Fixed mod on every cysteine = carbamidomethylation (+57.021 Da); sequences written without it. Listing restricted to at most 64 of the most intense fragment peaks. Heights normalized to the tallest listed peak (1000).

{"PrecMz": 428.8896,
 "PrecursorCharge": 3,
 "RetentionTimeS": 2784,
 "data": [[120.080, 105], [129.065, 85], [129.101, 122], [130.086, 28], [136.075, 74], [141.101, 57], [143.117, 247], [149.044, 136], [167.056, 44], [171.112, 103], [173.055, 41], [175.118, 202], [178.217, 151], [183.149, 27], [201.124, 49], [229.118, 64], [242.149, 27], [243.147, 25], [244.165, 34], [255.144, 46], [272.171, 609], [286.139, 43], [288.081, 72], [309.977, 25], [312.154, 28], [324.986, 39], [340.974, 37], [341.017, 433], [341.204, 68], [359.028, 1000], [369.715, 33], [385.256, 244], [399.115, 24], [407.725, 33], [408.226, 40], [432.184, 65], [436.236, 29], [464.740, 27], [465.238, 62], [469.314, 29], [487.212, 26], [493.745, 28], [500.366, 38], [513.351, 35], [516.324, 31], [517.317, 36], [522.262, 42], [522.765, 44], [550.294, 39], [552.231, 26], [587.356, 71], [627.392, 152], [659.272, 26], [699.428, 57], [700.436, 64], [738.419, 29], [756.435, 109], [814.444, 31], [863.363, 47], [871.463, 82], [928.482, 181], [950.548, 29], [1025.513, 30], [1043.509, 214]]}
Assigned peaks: 175.118 is y1 +R | 272.171 is y2 +P | 385.256 is y3 +L | 627.392 is y4 +K(+114.04) | 756.435 is y5 +E | 871.463 is y6 +D | 436.236 is y6++ | 928.482 is y7 +G | 464.740 is y7++ | 1043.509 is y8 +D | 522.262 is y8++ | 129.065 is b2 +AG | 242.149 is b3 +L | 255.144 is y2-NH3 | 738.419 is y5-H2O | 369.715 is y5-H2O++ | 286.139 is int GLD | 288.081 is int DGD | 487.212 is int DEK(+114.04) | 522.765 is y8++ isotope
Proposed peptides:
1. AGLDGDEK(+114.04)LPR	0.99
Mods: a diglycine remnant of ubiquitin on K8; Chemical formula: C53H89N17O20; Mass error: -0.0 ppm; Cleavages seen: 9 of 10; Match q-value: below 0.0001; Protein: Killer cell lectin-like receptor subfamily G member 2 (KLRG2, A4D1S0); Position in protein: 237-247; Taxon: Homo sapiens; Order taken from the database: A1-G2

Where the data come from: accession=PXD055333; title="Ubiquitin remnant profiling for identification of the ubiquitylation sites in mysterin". The analysed material came from Homo sapiens. Sample conditions: strain: HEK293T; material: cells; genotype: mysterin ATPase mutant (K2426A/K2775A) overexpression; extract: K-ε-GG ubiquitin remnant peptide enrichment. Protein digestion was performed with trypsin. The instrument in this experiment was Orbitrap Fusion Lumos; ions were fragmented by HCD.